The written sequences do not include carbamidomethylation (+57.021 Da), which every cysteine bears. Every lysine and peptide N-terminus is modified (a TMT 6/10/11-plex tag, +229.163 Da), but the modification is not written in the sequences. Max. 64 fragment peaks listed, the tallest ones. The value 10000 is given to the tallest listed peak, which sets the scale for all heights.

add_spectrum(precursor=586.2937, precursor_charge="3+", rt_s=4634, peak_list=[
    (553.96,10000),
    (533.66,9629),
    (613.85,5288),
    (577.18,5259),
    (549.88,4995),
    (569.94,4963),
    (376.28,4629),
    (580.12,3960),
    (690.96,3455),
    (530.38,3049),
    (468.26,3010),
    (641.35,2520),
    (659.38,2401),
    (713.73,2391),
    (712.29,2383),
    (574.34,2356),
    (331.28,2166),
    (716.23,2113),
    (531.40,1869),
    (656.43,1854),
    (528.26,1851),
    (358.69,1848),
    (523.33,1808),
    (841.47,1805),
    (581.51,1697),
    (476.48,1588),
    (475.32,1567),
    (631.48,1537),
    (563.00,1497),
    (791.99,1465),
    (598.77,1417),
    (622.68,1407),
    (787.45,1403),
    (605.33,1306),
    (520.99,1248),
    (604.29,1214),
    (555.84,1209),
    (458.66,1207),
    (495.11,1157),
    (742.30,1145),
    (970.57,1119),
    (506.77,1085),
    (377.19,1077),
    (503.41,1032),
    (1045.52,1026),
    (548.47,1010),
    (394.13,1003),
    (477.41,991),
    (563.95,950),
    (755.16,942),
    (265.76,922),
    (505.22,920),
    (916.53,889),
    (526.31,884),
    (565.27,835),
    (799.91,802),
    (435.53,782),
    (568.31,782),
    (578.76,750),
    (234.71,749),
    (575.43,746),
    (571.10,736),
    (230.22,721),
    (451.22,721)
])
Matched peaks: 331.28 y3, 468.26 y4, 234.71 y4^2+, 581.51 y5, 712.29 y6, 841.47 y7, 970.57 y8, 549.88 y10^2+, 528.26 b4, 659.38 b5, 716.23 b6, 787.45 b7, 394.13 b7^2+, 916.53 b8, 458.66 b8^2+, 1045.52 b9, 523.33 b9^2+, 713.73 b12^2+, 742.30 b13^2+, 791.99 b14^2+, 451.22 y4-NH3, 641.35 b5-H2O
Best candidate: GSPGMGAEEMLHGVR, 0.99
PTMs: only the fixed ones; Formula: C70[13C]4H122N21[15N]O23S2; Calculated monoisotopic mass: 1755.8599 Da; Mass error: -0.4 ppm; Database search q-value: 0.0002; Protein's organism: Paratrimastix pyriformis; Neutral mass: 1755.859 Da

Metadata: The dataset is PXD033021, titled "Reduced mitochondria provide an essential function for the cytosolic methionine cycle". Sampled organism(s): Paratrimastix pyriformis. Differential centrifugation fractions (9 pellets plus cytosol); SP3 trypsin digestion; TMT10plex labelling; pooled and high-pH reversed-phase fractionated into 8 fractions; nanoLC on 50 cm EASY-Spray column, Orbitrap Fusion SPS-MS3. Recorded for this sample: material: cells; tmt channels: differential centrifugation subcellular fractions (LOPIT). Digestion was done with trypsin. Fragmentation by CID; spectra measured on Orbitrap Fusion. Fragment masses are of low resolution, good to about 0.5 m/z.